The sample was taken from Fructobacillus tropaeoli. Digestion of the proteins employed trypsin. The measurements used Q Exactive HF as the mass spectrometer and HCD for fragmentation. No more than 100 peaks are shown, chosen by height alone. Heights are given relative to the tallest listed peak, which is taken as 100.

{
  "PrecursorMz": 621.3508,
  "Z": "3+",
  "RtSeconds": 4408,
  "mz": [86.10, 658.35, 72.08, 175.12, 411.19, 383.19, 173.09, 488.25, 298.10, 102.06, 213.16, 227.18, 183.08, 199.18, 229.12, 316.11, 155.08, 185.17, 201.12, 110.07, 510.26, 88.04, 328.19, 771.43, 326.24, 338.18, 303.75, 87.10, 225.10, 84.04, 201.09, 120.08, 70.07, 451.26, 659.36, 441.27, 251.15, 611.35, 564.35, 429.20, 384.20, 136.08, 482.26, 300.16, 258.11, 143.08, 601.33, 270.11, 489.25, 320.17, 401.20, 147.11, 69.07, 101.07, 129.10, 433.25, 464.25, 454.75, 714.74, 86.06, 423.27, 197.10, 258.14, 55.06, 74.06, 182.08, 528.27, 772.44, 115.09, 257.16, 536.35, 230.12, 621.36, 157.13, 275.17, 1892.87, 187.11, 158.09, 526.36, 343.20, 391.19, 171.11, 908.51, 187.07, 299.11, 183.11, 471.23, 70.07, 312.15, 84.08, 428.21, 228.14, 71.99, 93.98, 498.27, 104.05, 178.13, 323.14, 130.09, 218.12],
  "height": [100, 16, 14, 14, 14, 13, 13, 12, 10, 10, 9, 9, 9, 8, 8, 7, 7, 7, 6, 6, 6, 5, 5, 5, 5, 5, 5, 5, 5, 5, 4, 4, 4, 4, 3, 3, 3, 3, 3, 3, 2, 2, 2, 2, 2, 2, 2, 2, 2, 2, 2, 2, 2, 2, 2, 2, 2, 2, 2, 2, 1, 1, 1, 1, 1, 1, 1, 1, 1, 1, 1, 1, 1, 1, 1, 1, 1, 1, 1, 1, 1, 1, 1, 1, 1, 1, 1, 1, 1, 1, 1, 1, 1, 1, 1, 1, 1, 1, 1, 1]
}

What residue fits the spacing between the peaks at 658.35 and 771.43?
Gap 113.08: leucine or isoleucine (L/I), residue mass 113.08.

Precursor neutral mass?
Computed: 1861.031 Da. Method: (m/z − 1.00728) × 3.

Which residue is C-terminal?
The residue is arginine (R).

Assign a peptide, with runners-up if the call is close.
EADLVILLSHLGLPTDR (very high)

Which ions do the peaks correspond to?
86.10 immonium L/I; 658.35 y6; 72.08 immonium V; 175.12 y1; 411.19 b4-H2O; 173.09 a2; 488.25 y4; 298.10 b3-H2O; 102.06 a1; 213.16 int LV; 227.18 int IL; 183.08 b2-H2O; 199.18 int IL-CO; 229.12 int DL; 316.11 b3; 185.17 int LV-CO; 201.12 int LS; 110.07 immonium H; 510.26 b5-H2O; 88.04 immonium D; 328.19 int DLV; 771.43 y7; 326.24 int LVI; 87.10 immonium L/I M+1; 225.10 int SH; 84.04 immonium E-H2O; 201.09 b2; 70.07 immonium P; 451.26 int LLSH; 659.36 y6 M+1; 441.27 int DLVI; 251.15 int HL; 611.35 y11++; 429.20 b4; 300.16 int ADL; 601.33 y5; 489.25 y4 M+1; 401.20 a4; 454.75 y8++; 197.10 int SH-CO; 74.06 immonium T; 528.27 b5; 772.44 y7 M+1; 230.12 int DL M+1; 158.09 y1-NH3; 391.19 y3; 171.11 int LG; 187.07 int AD; 299.11 b3-H2O M+1; 183.11 int LS-H2O; 471.23 y4-NH3; 498.27 y9++

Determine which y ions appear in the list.
y1, y3, y4, y5, y6, y7, y8, y9 and y11.